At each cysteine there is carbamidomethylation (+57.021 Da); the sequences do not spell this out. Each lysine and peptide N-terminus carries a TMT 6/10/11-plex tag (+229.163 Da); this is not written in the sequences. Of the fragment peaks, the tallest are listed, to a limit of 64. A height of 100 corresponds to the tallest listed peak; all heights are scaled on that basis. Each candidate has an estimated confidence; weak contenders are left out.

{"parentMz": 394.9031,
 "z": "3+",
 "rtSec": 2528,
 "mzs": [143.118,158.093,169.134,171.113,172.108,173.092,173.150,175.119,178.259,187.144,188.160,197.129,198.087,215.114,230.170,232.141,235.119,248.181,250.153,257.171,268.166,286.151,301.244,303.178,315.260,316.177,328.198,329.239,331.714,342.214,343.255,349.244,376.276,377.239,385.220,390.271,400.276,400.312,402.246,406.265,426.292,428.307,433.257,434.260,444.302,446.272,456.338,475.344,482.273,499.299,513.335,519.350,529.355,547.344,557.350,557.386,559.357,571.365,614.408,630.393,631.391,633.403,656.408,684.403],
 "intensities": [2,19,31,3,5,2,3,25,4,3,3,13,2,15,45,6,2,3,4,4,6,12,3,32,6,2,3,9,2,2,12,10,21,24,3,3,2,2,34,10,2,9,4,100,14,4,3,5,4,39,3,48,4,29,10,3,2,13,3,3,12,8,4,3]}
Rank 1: FGIHPVAGR [firm]
PTMs: only the fixed ones | Calculated mass: 1181.6872 Da | Precursor error: +0.2 ppm | Share of listed intensity explained: 73% | Backbone bonds with an ion: 8 of 8 | Measured neutral mass: 1181.687 Da | Order not fixed by the main ion series: none
Peak assignments: y1 175.12 | y2 232.14 | y3 303.18 | y4 402.25 | y5 499.30 | y5++ 250.15 | b1 377.24 | b2 434.26 | b3 547.34 | b4 684.40 | y1-NH3 158.09 | y2-NH3 215.11 | y3-NH3 286.15 | y4-NH3 385.22 | y5-NH3 482.27 | a1 349.24 | a2 406.27 | a3 519.35 | a4 656.41 | internal GI-CO 143.12 | internal PV-CO 169.13 | internal GI 171.11 | internal PV 197.13 | internal HP 235.12 | internal PVA 268.17 | whole tag 230.17

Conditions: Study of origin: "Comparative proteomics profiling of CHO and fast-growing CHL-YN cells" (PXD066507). The sample was sourced from Cricetulus griseus. Experimental condition: tmt channels: CHO-K1-IgG cells, CHL-YN-IgG cells, lung tissue (triplicates); fraction: 12. Protein digestion was performed with trypsin. These are HCD spectra acquired on Orbitrap Fusion Lumos.